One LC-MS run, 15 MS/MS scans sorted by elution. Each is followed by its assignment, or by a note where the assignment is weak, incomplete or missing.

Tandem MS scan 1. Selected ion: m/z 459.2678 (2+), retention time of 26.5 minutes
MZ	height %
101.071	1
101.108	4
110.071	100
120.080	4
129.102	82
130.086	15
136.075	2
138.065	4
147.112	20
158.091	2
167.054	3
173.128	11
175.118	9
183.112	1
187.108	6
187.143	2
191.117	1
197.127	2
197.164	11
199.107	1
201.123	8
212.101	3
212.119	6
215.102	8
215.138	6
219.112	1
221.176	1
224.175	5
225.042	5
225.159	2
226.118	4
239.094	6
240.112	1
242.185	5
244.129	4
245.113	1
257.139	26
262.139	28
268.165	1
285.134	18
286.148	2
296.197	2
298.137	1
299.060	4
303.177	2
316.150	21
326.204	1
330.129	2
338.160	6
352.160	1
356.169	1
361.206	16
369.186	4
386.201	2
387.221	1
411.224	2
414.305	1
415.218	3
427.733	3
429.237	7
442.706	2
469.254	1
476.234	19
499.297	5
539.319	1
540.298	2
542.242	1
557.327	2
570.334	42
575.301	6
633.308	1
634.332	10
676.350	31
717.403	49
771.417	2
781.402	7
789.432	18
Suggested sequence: KLTVDVDK
Match confidence: confident, 99%
Labelled peaks:
  147.11 y1 +K
  262.14 y2 +D
  361.21 y3 +V
  476.23 y4 +D
  575.30 y5 +V
  676.35 y6 +T
  789.43 y7 +L
  242.19 b2 +KL
  557.33 b5 +TVD
  771.42 b7 +VD
  129.10 y1-H2O
  130.09 y1-NH3
  244.13 y2-H2O
  245.11 y2-NH3
  224.18 b2-H2O
  225.16 b2-NH3
  326.20 b3-NH3
  539.32 b5-H2O
  540.30 b5-NH3
  101.11 a1
  298.14 int TVD-H2O
  316.15 int TVD
  330.13 int DVD
  415.22 int TVDV

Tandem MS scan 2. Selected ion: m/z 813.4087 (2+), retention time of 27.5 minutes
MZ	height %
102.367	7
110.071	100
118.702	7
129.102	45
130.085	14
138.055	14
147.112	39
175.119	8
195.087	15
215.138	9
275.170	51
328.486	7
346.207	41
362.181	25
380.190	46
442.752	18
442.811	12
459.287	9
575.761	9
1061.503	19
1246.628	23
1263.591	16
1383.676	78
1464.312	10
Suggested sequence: EIHGKDEADTALAGAK
Match confidence: fairly confident, 90%
Labelled peaks:
  147.11 y1 +K
  275.17 y3 +GA
  346.21 y4 +A
  459.29 y5 +L
  1061.50 y11
  1246.63 y13 +GK
  1383.68 y14 +H
  380.19 b3 +EIH
  129.10 y1-H2O
  130.09 y1-NH3
  362.18 b3-H2O
  1263.59 b12-NH3
  215.14 a2
  195.09 int HG
  110.07 immonium H

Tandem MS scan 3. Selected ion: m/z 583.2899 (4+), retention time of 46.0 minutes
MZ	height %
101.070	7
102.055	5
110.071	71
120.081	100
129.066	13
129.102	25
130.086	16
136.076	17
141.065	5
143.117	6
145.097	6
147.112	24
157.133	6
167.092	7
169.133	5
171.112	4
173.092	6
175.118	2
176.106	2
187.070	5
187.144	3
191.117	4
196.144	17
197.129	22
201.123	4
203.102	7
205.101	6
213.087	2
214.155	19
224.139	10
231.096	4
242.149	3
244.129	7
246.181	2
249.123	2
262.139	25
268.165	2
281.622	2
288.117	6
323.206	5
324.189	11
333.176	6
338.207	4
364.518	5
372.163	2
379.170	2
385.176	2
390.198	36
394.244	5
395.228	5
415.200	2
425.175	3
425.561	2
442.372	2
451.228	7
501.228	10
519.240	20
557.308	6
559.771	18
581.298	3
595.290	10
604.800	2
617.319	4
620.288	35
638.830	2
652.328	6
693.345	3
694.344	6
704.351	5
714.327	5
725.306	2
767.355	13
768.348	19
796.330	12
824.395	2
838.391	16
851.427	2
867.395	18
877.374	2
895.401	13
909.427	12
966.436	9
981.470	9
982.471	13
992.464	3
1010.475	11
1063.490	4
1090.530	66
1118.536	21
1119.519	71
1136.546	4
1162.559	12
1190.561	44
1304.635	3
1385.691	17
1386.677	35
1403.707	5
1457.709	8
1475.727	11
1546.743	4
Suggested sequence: QIVAYHETGHAITAAFTEGADK
Match confidence: confident, 99%
Labelled peaks:
  147.11 y1 +K
  262.14 y2 +D
  333.18 y3 +A
  167.09 y3++
  390.20 y4 +G
  519.24 y5 +E
  620.29 y6 +T
  767.36 y7 +F
  838.39 y8 +A
  909.43 y9 +A
  1010.48 y10 +T
  242.15 b2 +QI
  1136.55 b10
  129.10 y1-H2O
  130.09 y1-NH3
  244.13 y2-H2O
  501.23 y5-H2O
  992.46 y10-H2O
  224.14 b2-H2O
  323.21 b3-H2O
  324.19 b3-NH3
  394.24 b4-H2O
  395.23 b4-NH3
  557.31 b5-H2O
  824.40 b7-NH3
  981.47 b9-H2O
  1118.54 b10-H2O
  1119.52 b10-NH3
  559.77 b10-H2O++
  1190.56 b11-NH3
  595.29 b11-H2O++
  652.33 b12-NH3++
  1403.71 b13-H2O
  1475.73 b14-NH3
  101.07 a1
  214.16 a2
  129.07 int GA
  143.12 int VA-CO
  145.10 int TA-CO
  171.11 int VA
  173.09 int TA
  187.07 int EG
  203.10 int ET-CO
  213.09 int ET-H2O
  231.10 int ET
  249.12 int FT
  288.12 int ETG
  372.16 int AYH
  425.18 int HETG
  102.06 immonium E
  110.07 immonium H
  120.08 immonium F
  136.08 immonium Y

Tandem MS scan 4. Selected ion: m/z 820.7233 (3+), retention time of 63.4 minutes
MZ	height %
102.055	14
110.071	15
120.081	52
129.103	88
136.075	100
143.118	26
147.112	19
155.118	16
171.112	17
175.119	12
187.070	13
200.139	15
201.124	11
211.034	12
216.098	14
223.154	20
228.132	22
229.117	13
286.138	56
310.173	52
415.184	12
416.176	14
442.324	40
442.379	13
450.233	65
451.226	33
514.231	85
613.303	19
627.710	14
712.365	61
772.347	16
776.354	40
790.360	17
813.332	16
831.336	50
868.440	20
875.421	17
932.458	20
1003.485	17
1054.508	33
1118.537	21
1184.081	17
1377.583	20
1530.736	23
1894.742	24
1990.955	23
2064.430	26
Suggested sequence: GDKEDATNLVEGLDAGVYVGM[+15.9949]YK
Match confidence: fairly confident, 90%
Labelled peaks:
  147.11 y1 +K
  310.17 y2 +Y
  514.23 y4 +GM[+15.9949]
  613.30 y5 +V
  776.35 y6 +Y
  875.42 y7 +V
  932.46 y8 +G
  1003.49 y9 +A
  1118.54 y10 +D
  831.34 b8
  416.18 b8++
  129.10 y1-H2O
  450.23 y4-CH4SO
  712.37 y6-CH4SO
  1054.51 y10-CH4SO
  813.33 b8-H2O
  228.13 int AGV
  286.14 int VEG
  102.06 immonium E
  136.08 immonium Y

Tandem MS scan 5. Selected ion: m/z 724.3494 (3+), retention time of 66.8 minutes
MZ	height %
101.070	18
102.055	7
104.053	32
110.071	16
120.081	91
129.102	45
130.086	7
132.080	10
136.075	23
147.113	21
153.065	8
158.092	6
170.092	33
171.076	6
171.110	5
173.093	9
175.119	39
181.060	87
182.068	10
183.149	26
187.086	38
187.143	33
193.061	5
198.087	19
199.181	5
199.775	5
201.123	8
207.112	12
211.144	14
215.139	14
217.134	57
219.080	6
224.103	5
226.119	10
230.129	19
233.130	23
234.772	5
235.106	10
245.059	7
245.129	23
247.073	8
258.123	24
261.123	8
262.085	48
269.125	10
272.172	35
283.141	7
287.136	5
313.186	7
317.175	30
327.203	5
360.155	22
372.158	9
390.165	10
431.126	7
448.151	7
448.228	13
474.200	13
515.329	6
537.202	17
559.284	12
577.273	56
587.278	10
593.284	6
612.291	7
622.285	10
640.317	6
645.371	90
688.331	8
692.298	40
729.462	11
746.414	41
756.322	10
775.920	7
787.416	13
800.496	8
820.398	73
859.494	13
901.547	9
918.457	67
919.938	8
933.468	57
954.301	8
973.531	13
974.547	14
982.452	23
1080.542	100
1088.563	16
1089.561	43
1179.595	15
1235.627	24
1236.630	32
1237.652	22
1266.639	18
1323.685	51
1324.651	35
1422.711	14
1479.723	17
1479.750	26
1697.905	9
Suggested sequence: NM[+15.9949]ADMLGVGSVFIKDESWR
Match confidence: confident, 99%
Labelled peaks:
  175.12 y1 +R
  448.23 y3 +SW
  577.27 y4 +E
  692.30 y5 +D
  820.40 y6 +K
  933.47 y7 +I
  1080.54 y8 +F
  1179.60 y9 +V
  1266.64 y10 +S
  1323.69 y11 +G
  1422.71 y12 +V
  1479.75 y13 +G
  262.09 b2 +NM[+15.9949]
  448.15 b4 +AD
  1479.72 b14
  158.09 y1-NH3
  198.09 b2-CH4SO
  245.06 b2-NH3
  269.13 b3-CH4SO
  431.13 b4-NH3
  327.20 int LGVG
  360.16 int DML
  102.06 immonium E
  104.05 immonium M
  120.08 immonium F
Probably mixed in: IPFDNLTPLYPR/2 at m/z 723.39, with b2 211.14, y2 272.17, b5 587.28, y5 645.37, y6 746.41, y7 859.49, y9 1088.56

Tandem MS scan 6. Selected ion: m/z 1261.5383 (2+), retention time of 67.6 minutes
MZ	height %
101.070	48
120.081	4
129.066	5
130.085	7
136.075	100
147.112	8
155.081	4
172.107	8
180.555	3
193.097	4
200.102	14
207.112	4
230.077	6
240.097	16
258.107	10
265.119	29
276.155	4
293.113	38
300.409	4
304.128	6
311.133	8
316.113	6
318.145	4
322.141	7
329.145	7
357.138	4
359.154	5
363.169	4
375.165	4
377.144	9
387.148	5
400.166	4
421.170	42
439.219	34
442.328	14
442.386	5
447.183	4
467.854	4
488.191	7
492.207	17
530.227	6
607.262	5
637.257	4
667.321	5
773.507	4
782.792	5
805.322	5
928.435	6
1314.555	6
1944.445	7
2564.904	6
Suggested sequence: YEQAYTGYMTAADEFNDIYEK
Match confidence: fairly confident, 90%
Labelled peaks:
  147.11 y1 +K
  276.16 y2 +E
  439.22 y3 +Y
  667.32 y5 +DI
  928.44 y7 +FN
  293.11 b2 +YE
  421.17 b3 +Q
  492.21 b4 +A
  130.09 y1-NH3
  637.26 b5-H2O
  265.12 a2
  172.11 int QA-CO
  200.10 int QA
  230.08 int ND
  240.10 int EQ-H2O
  258.11 int EQ
  304.13 int YTG-H2O
  311.13 int EQA-H2O
  316.11 int ADE
  322.14 int YTG
  329.15 int EQA
  359.15 int TAAD
  375.17 int MTAA
  377.14 int FND
  387.15 int AADE
  101.07 immonium Q
  120.08 immonium F
  136.08 immonium Y

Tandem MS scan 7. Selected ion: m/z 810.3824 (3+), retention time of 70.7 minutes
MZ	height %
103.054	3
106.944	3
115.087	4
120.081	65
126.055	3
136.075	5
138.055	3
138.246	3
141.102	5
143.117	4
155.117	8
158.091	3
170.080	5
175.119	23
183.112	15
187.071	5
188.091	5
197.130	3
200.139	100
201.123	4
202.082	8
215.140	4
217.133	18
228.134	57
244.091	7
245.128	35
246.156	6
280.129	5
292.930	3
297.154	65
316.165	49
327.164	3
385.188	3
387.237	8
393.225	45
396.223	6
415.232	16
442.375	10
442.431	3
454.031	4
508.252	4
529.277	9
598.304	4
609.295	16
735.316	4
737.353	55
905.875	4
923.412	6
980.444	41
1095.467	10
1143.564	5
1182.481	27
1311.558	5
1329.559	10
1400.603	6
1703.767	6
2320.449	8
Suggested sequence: NISVPFAVNSAFSDGGEGATDFAR
Match confidence: confident, 99%
Labelled peaks:
  175.12 y1 +R
  246.16 y2 +A
  393.23 y3 +F
  508.25 y4 +D
  609.30 y5 +T
  737.35 y7 +GA
  923.41 y9 +GE
  980.44 y10 +G
  1095.47 y11 +D
  1182.48 y12 +S
  1329.56 y13 +F
  1400.60 y14 +A
  228.13 b2 +NI
  158.09 y1-NH3
  1311.56 y13-H2O
  735.32 y15-H2O++
  297.15 b3-H2O
  396.22 b4-H2O
  200.14 a2
  183.11 int IS-H2O
  187.07 int GE
  197.13 int VP
  201.12 int IS
  202.08 int NS
  217.13 int PF-CO
  244.09 int GGE
  245.13 int PF
  316.17 int PFA
  415.23 int VPFA
  529.28 int PFAVN
  120.08 immonium F

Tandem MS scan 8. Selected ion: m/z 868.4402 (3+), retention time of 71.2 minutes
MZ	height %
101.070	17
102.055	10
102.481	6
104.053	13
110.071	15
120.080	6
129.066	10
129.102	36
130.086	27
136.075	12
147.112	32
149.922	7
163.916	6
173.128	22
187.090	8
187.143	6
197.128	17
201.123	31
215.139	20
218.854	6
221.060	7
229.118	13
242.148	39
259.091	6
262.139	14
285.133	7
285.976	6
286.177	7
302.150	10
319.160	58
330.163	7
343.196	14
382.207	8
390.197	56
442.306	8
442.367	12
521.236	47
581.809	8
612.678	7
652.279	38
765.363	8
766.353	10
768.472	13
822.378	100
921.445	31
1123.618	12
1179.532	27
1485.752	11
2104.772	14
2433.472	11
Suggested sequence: GALTGIVRPEETTVEEVGLMMAGDK
Match confidence: confident, 99%
Labelled peaks:
  147.11 y1 +K
  262.14 y2 +D
  319.16 y3 +G
  390.20 y4 +A
  521.24 y5 +M
  652.28 y6 +M
  765.36 y7 +L
  822.38 y8 +G
  921.45 y9 +V
  1179.53 y11 +EE
  129.07 b2 +GA
  242.15 b3 +L
  343.20 b4 +T
  768.47 b8
  1123.62 b11 +PEE
  129.10 y1-H2O
  130.09 y1-NH3
  187.09 y4-NH3++
  382.21 b5-H2O
  101.07 a2
  173.13 int TV-CO
  187.14 int LT-CO
  197.13 int LT-H2O
  201.12 int TV
  215.14 int LT
  229.12 int VE
  259.09 int EE
  286.18 int ALT
  302.15 int GLM
  330.16 int TVE
  102.06 immonium E
  104.05 immonium M

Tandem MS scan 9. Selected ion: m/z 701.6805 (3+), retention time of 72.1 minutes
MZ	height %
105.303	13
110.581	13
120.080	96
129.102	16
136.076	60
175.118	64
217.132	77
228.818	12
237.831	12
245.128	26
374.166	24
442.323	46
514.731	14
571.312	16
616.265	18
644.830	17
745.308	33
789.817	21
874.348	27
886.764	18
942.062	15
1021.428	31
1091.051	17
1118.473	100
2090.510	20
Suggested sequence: IGISAEITTVPFEEYYDR
Match confidence: fairly confident, 90%
Labelled peaks:
  175.12 y1 +R
  616.27 y4 +YYD
  745.31 y5 +E
  874.35 y6 +E
  1021.43 y7 +F
  1118.47 y8 +P
  571.31 b6
  217.13 int PF-CO
  245.13 int PF
  374.17 int PFE
  120.08 immonium F
  136.08 immonium Y

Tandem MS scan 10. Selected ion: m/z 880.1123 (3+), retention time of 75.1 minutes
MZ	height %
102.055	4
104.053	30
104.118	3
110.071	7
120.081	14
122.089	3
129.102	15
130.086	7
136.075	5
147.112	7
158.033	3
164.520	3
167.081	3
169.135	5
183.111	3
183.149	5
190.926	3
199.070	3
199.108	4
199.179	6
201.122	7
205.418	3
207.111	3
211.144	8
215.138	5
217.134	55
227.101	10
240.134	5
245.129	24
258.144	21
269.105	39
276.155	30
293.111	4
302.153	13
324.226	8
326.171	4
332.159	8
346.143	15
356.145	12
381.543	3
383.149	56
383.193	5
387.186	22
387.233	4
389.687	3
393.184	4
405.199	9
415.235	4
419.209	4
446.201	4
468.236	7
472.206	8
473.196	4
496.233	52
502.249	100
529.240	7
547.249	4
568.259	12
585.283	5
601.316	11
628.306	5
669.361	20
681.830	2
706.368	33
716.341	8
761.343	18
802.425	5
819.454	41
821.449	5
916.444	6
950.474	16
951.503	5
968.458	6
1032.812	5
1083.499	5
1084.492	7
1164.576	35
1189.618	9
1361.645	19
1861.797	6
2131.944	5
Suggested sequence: MHNIPLIMVDIPFSNTVDVPEEK
Match confidence: confident, 99%
Labelled peaks:
  147.11 y1 +K
  276.16 y2 +E
  405.20 y3 +E
  502.25 y4 +P
  601.32 y5 +V
  716.34 y6 +D
  916.44 y8 +TV
  1361.65 y12
  269.11 b2 +MH
  383.15 b3 +N
  496.23 b4 +I
  706.37 b6 +PL
  819.45 b7 +I
  1164.58 b10 +MVD
  129.10 y1-H2O
  130.09 y1-NH3
  258.14 y2-H2O
  387.19 y3-H2O
  802.43 b7-NH3
  468.24 a4
  183.11 int TV-H2O
  183.15 int IP-CO
  199.11 int PE-CO
  201.12 int TV
  211.14 int IP
  217.13 int IM-CO
  227.10 int PE
  245.13 int IM
  324.23 int IPL
  326.17 int DIP
  332.16 int PFS
  346.14 int MVD
  356.15 int PEE
  446.20 int PFSN
  547.25 int PFSNT
  669.36 int PLIMVD
  102.06 immonium E
  104.05 immonium M
  110.07 immonium H
  120.08 immonium F

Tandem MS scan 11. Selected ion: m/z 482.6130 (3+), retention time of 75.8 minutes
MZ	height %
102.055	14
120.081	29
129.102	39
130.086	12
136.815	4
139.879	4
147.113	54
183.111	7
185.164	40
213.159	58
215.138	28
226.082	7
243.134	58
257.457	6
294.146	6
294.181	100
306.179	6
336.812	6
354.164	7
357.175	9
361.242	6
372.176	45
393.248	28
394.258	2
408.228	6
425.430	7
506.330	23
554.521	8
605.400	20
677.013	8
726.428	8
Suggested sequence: IEELENIVLVFK
Match confidence: confident, 99%
Labelled peaks:
  147.11 y1 +K
  294.18 y2 +F
  393.25 y3 +V
  506.33 y4 +L
  605.40 y5 +V
  243.13 b2 +IE
  372.18 b3 +E
  129.10 y1-H2O
  130.09 y1-NH3
  354.16 b3-H2O
  215.14 a2
  185.16 int IV-CO
  213.16 int IV
  357.18 int LEN
  102.06 immonium E
  120.08 immonium F

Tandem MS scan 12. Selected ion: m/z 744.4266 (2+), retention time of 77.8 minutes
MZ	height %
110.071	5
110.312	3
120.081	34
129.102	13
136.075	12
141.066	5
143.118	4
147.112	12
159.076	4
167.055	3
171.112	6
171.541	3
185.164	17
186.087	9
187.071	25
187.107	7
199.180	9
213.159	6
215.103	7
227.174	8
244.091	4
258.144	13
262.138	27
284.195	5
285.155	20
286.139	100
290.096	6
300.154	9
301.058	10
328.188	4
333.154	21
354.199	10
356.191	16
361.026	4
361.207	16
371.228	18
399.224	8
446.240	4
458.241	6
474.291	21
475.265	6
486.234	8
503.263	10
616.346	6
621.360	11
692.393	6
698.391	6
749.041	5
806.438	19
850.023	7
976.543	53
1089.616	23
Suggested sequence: ADVLLGINAFLVDK
Match confidence: confident, 99%
Labelled peaks:
  147.11 y1 +K
  262.14 y2 +D
  361.21 y3 +V
  474.29 y4 +L
  621.36 y5 +F
  692.39 y6 +A
  806.44 y7 +N
  976.54 y9 +GI
  1089.62 y10 +L
  187.07 b2 +AD
  286.14 b3 +V
  399.22 b4 +L
  129.10 y1-H2O
  159.08 a2
  258.14 a3
  371.23 a4
  143.12 int LG-CO
  171.11 int LG
  185.16 int VL-CO
  186.09 int NA
  187.11 int DV-CO
  199.18 int LL-CO
  213.16 int VL
  215.10 int DV
  227.17 int LL
  284.20 int LLG
  285.16 int GIN
  328.19 int DVL
  333.15 int NAF
  356.19 int GINA
  446.24 int INAF
  120.08 immonium F

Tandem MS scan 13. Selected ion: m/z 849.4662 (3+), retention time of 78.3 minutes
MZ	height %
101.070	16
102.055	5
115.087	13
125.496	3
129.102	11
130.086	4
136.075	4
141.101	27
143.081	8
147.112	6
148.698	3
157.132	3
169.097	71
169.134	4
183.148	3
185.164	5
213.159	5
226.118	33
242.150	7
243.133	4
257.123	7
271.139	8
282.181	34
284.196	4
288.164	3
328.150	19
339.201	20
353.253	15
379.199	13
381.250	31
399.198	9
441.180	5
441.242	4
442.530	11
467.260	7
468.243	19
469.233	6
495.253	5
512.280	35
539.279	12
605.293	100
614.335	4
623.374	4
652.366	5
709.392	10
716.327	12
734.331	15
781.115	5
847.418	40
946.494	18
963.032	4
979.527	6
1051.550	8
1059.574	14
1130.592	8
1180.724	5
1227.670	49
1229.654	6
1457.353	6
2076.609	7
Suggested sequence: AAQQLPQIEALGVPALVIEPETMK
Match confidence: confident, 99%
Labelled peaks:
  147.11 y1 +K
  379.20 y3 +TM
  605.29 y5 +PE
  734.33 y6 +E
  847.42 y7 +I
  946.49 y8 +V
  1059.57 y9 +L
  1130.59 y10 +A
  1227.67 y11 +P
  614.34 y11++
  143.08 b2 +AA
  271.14 b3 +Q
  399.20 b4 +Q
  512.28 b5 +L
  979.53 b9
  129.10 y1-H2O
  130.09 y1-NH3
  716.33 y6-H2O
  1229.65 y23-NH3++
  495.25 b5-NH3
  115.09 a2
  141.10 int PA-CO
  169.10 int PA
  185.16 int LV-CO
  213.16 int LV
  226.12 int PQ
  242.15 int QL
  243.13 int IE
  257.12 int QQ
  282.18 int PAL
  284.20 int ALV
  328.15 int PET
  339.20 int QLP
  381.25 int VPAL
  441.24 int AQQL
  467.26 int QQLP
  468.24 int PQIE
  539.28 int PQIEA
  623.37 int PALVIE
  652.37 int PQIEAL
  101.07 immonium Q
  102.06 immonium E

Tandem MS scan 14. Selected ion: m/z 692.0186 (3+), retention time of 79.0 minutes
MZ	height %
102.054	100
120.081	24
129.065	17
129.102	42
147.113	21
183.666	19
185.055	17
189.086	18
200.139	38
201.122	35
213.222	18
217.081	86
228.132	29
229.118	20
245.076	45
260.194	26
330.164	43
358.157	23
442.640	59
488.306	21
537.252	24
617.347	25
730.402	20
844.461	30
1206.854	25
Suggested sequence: TDIVSDEVEEINIEDLIK
Match confidence: fairly confident, 90%
Labelled peaks:
  147.11 y1 +K
  260.19 y2 +I
  488.31 y4 +DL
  617.35 y5 +E
  844.46 y7 +NI
  217.08 b2 +TD
  330.16 b3 +I
  129.10 y1-H2O
  189.09 a2
  358.16 int EVE
  102.05 immonium E

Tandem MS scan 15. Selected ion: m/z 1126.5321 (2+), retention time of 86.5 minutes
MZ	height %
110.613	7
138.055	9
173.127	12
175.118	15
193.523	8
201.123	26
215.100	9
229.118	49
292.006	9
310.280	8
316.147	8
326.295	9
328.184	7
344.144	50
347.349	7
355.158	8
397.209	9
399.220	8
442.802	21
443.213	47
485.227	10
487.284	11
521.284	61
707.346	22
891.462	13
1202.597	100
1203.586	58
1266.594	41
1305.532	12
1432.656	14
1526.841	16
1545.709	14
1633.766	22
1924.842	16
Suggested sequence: VDIDLSIDDPMM[+15.9949]ALADQFAR
Match confidence: tentative, 60%
Other contenders: VDIDLSIDDPM[+15.9949]MALADQFAR - doubtful, 30%
Localization is not certain.
Labelled peaks (first sequence):
  175.12 y1 +R
  521.28 y4 +QFA
  707.35 y6 +AD
  891.46 y8 +AL
  1266.59 y11 +PMM[+15.9949]
  1924.84 y17
  215.10 b2 +VD
  328.18 b3 +I
  443.21 b4 +D
  1432.66 b13
  1545.71 b14 +L
  1202.60 y11-CH4SO
  316.15 int DLS
  344.14 int DID

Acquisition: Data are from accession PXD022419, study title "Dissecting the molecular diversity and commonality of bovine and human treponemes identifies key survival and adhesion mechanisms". Sample details: material: cell pellet. Protein digestion was performed with trypsin. Spectrometer: Q Exactive.